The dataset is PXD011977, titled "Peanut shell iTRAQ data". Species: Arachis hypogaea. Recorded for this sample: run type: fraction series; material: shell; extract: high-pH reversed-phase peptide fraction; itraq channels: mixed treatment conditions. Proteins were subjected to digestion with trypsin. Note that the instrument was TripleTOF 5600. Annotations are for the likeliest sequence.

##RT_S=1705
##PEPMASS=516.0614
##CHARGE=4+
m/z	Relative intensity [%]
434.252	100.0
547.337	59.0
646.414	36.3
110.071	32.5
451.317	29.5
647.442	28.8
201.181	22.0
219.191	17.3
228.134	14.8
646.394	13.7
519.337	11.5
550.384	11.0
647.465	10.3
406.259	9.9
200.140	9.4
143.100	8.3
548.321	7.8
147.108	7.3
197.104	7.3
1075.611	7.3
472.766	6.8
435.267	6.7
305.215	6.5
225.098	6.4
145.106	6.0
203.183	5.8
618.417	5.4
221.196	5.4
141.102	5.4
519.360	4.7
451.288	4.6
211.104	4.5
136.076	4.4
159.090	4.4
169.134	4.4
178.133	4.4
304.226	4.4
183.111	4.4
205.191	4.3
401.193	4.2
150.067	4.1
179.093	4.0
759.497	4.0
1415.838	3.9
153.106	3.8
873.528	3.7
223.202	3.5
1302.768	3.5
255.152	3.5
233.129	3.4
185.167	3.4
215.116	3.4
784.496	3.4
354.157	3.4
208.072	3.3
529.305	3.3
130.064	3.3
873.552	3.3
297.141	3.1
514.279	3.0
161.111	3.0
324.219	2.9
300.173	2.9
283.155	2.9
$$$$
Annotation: 451.32 (y1), 550.38 (y2), 647.44 (y3), 324.22 (y3 2+), 784.50 (y4), 1075.61 (y7), 1302.77 (y9), 1415.84 (y10), 434.25 (b1), 547.34 (b2), 646.41 (b3), 759.50 (b4), 873.53 (b5), 529.31 (y7-H2O 2+), 406.26 (a1), 519.34 (a2), 618.42 (a3), 197.10 (internal SH-CO), 200.14 (internal LN-CO), 225.10 (internal SH), 228.13 (internal LN), 110.07 (immonium H)
Plausible peptides:
#1 [iTRAQ8plex]-EIVLNLGFSHPVK[iTRAQ8plex] (99%)
Elemental formula: C82[13C]14H157N23[15N]2O24
Theoretical neutral mass: 2060.2244 Da
Share of listed intensity explained: 63%
Cleavages seen: 10 of 12
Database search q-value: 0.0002
Protein: Large ribosomal subunit protein uL6c (Ahy_B02g060422, A0A445AIG8)
Location: 150-162
Protein's organism: Arachis hypogaea
Measured neutral mass: 2060.216 Da